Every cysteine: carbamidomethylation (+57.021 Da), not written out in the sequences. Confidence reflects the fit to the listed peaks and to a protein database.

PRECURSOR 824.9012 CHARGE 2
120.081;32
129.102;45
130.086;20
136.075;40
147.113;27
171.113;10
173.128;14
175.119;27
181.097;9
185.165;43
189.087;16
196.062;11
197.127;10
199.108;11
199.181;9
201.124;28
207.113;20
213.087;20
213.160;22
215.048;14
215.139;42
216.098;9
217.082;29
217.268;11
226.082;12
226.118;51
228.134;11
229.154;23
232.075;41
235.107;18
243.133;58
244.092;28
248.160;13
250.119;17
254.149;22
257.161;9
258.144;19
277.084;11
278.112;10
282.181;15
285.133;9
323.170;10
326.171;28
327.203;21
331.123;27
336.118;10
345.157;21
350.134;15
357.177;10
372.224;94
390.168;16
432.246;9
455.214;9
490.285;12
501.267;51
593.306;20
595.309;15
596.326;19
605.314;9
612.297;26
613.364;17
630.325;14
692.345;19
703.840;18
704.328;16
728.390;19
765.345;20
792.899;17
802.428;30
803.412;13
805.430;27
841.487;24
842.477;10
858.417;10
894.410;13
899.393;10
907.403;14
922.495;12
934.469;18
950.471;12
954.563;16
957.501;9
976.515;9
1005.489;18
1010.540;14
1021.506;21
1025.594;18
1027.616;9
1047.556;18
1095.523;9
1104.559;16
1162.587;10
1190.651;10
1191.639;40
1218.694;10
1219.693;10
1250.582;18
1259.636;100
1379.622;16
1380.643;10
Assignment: IEM(+15.99)PDLELSDELTK - 99%
Mods: oxidation on M3
Bond coverage: 11 of 13
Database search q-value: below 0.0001
Organism: Danio rerio
Neutral mass: 1647.788 Da
Order not fixed by the main ion series: I1-E2, E11-L12
Peaks accounted for:
| m/z | ion |
|---|---|
| 147.113 | y1 |
| 248.160 | y2 |
| 490.285 | y4 |
| 605.314 | y5 |
| 692.345 | y6 |
| 805.430 | y7 |
| 934.469 | y8 |
| 1047.556 | y9 |
| 1162.587 | y10 |
| 1259.636 | y11 |
| 630.325 | y11++ |
| 703.840 | y12++ |
| 243.133 | b2 |
| 390.168 | b3 |
| 129.102 | y1-H2O |
| 130.086 | y1-NH3 |
| 326.171 | b3-CH4SO |
| 1095.523 | b10-CH4SO |
| 215.139 | a2 |
| 792.899 | p-CH4SO++ |
| 455.214 | int PDLE |
Probably mixed in: SENYQALLDAGLPQK, 2+, precursor 823.92. Ions: b2 217.082, b3 331.123, y3 372.224, y6 613.364, y7 728.390, y9 954.563, y10 1025.594

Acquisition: The sample was prepared from Danio rerio. Sample conditions: material: whole brain homogenate. Proteins were cut into peptides with trypsin. For these measurements the instrument was Q Exactive.